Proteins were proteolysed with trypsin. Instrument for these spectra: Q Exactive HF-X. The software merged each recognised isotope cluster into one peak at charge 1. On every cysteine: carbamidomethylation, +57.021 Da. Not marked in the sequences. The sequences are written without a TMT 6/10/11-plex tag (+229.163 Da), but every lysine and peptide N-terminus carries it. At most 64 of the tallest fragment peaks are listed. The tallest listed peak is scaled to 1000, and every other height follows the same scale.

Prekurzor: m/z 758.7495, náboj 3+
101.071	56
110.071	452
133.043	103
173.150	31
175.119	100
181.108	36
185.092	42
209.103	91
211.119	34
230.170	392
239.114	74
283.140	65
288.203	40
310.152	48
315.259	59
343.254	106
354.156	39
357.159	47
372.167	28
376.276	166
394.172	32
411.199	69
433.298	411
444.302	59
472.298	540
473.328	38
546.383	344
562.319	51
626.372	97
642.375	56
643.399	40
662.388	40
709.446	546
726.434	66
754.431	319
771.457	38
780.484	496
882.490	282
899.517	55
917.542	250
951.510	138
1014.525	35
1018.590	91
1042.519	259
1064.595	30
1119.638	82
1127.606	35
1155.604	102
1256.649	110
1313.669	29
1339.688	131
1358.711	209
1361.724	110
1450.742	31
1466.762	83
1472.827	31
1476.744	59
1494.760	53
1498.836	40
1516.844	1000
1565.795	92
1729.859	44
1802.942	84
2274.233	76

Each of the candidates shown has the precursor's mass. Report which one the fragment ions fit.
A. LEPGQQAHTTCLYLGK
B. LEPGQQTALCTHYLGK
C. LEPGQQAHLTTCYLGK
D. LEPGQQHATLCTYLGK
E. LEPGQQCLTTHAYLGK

It's E: LEPGQQCLTTHAYLGK.

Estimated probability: 99%
Peak labels: {"y1 +K": 376.276, "y2 +G": 433.298, "y3 +L": 546.383, "y4 +Y": 709.446, "y5 +A": 780.484, "y6 +H": 917.542, "y7 +T": 1018.590, "y8 +T": 1119.638, "y14": 1802.942, "b1 +L": 343.254, "b2 +E": 472.298, "b4 +PG": 626.372, "b5 +Q": 754.431, "b6 +Q": 882.490, "b7 +C": 1042.519, "b8 +L": 1155.604, "b9 +T": 1256.649, "b11 +TH": 1494.760, "b12 +A": 1565.795, "b10-H2O": 1339.688, "b11-H2O": 1476.744, "a1": 315.259, "a2": 444.302, "a5": 726.434, "a7": 1014.525, "a8": 1127.606, "a11": 1466.762, "parent": 2274.233, "internal-HA-CO": 181.108, "internal-HA": 209.103, "internal-TH-CO": 211.119, "internal-TH": 239.114, "internal-PGQ": 283.140, "internal-THA": 310.152, "internal-HAY": 372.167, "internal-PGQQ": 411.199, "imm Q": 101.071, "imm H": 110.071, "imm C(cam)": 133.043, "tag ion": 230.170}